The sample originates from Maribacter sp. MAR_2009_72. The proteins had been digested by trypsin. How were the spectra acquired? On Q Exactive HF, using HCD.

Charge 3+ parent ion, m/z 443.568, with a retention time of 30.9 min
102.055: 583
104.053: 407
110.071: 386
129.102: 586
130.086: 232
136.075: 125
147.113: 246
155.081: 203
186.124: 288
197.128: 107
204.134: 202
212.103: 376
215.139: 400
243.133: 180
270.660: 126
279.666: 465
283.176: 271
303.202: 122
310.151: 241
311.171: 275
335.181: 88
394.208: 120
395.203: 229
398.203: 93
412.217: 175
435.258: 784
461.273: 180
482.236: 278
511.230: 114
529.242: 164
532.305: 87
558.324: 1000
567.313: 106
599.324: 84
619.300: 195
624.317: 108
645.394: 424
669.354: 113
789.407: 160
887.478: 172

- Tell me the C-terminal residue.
  Lysine (K)

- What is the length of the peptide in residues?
  A total of 12 residues.

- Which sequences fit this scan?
  MPNVSLEPGKEK (0.99)

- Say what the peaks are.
  102.055 (immonium E), 104.053 (immonium M), 129.102 (y1-H2O), 130.086 (y1-NH3), 147.113 (y1), 270.660 (y5-H2O²⁺), 279.666 (y5²⁺), 283.176 (int. PGK), 311.171 (int. PNV), 335.181 (y6-H2O²⁺), 398.203 (int. PNVS), 412.217 (int. EPGK), 461.273 (y4), 511.230 (b5-H2O), 529.242 (b5), 558.324 (y5), 599.324 (y11²⁺), 624.317 (b6-H2O), 669.354 (y6-H2O), 887.478 (y8)

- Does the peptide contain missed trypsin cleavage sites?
  It contains 1, located after K10.